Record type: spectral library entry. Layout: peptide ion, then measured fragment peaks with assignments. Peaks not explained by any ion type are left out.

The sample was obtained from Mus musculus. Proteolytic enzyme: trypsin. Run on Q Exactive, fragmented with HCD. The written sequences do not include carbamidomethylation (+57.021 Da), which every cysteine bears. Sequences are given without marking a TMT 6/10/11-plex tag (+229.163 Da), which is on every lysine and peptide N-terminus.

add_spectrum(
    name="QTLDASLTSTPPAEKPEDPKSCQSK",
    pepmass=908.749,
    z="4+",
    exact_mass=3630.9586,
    peak_list={230.170: (38, "tag ion"), 330.235: (5, "a1"), 358.229: (12, "b1"), 376.277: (5, "y1"), 459.277: (11, "b2"), 463.307: (5, "y2"), 572.361: (8, "b3"), 646.873: (100, "y7^2"), 687.388: (30, "b4"), 699.387: (6, "internal-KPED"), 752.454: (6, "internal-PPAEK"), 758.425: (13, "b5"), 795.773: (6, "y15^3"), 796.107: (14, "y15^3 isotope"), 817.436: (5, "y10^2"), 827.445: (13, "b6-H2O"), 838.428: (6, "y5"), 845.456: (19, "b6"), 940.530: (7, "b7-H2O"), 958.541: (8, "b7"), 1128.609: (5, "b9-H2O"), 1144.626: (5, "y14^2"), 1193.158: (8, "y15^2"), 1229.659: (5, "b10-H2O"), 1292.741: (17, "y7")}
)
Match confidence: high, 99%

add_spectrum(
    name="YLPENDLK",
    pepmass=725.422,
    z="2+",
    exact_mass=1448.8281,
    peak_list={199.108: (3, "internal-PE-CO"), 227.103: (3, "internal-PE"), 230.170: (100, "tag ion"), 341.146: (2, "internal-PEN"), 365.239: (34, "a1"), 376.276: (29, "y1"), 393.234: (90, "b1"), 456.173: (7, "internal-PEND"), 472.767: (2, "y6^2"), 478.323: (16, "a2"), 489.360: (49, "y2"), 506.318: (36, "b2"), 569.258: (2, "internal-PENDL"), 604.389: (5, "y3"), 718.430: (8, "y4"), 732.413: (2, "b4"), 847.468: (3, "y5"), 926.518: (2, "y6-H2O"), 927.508: (3, "y6-NH3"), 944.526: (36, "y6"), 961.483: (12, "b6"), 1057.612: (6, "y7")}
)
Match confidence: high, 99%